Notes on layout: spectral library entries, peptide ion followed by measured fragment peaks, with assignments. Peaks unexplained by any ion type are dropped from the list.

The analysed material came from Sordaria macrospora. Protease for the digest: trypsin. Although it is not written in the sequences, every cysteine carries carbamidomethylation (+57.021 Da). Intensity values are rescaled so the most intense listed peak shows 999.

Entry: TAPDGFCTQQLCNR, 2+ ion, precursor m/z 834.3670
120.080 23 imm(F)
133.043 19 imm(C(cam))
145.097 154 a2
173.092 91 b2
175.119 87 y1
185.092 66 internal-PD-CO
213.086 270 internal-PD
270.108 204 internal-PDG
289.161 96 y2
365.127 16 internal-GFC
417.176 150 internal-PDGF
424.181 16 b5-H2O
432.167 17 y3-NH3
449.193 301 y3
562.276 273 y4
571.248 16 b6-H2O
577.207 71 internal-PDGFC
673.306 50 y5-NH3
690.336 288 y5
739.321 137 y12-H2O(2+)
739.809 128 y12-NH3(2+)
748.324 999 y12(2+)
783.837 44 y13(2+)
801.358 33 y6-NH3
818.393 296 y6
825.357 20 precursor-H2O(2+)
919.440 414 y7
1062.447 52 y8-NH3
1079.469 738 y8
1226.537 191 y9
1266.529 28 y10-NH3
1283.556 479 y10
1398.580 254 y11
1495.657 244 y12
Chance of being right: 99%